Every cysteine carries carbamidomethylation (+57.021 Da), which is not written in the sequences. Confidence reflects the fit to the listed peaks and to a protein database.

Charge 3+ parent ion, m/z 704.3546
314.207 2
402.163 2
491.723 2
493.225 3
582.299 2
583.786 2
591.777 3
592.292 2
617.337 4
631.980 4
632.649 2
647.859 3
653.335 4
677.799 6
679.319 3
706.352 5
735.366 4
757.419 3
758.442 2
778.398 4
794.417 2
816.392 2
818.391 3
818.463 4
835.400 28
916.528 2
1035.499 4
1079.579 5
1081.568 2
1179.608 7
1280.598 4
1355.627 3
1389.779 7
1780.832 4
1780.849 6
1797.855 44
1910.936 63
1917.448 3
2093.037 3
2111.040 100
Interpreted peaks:
mz,ion
2111.040,precursor
1910.936,y16
1797.855,y15
835.400,y14++
677.799,y12++
1035.499,y9
1780.832,y15-NH3
402.163,int(GSQE)
582.299,b10++
314.207,b3
ID: SLIQTK(+86.04)DFGSQEASKEEK (0.35)
Measured neutral mass: 2110.042 Da

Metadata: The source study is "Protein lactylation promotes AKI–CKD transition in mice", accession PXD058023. The analysed material came from Mus musculus. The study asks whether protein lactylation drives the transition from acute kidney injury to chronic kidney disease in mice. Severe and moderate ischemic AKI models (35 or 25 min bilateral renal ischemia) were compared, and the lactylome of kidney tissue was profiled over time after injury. Sample details: material: kidney. The digestion used trypsin. Mass spectrometer: timsTOF Pro. The software merged each recognised isotope cluster into one peak at charge 1.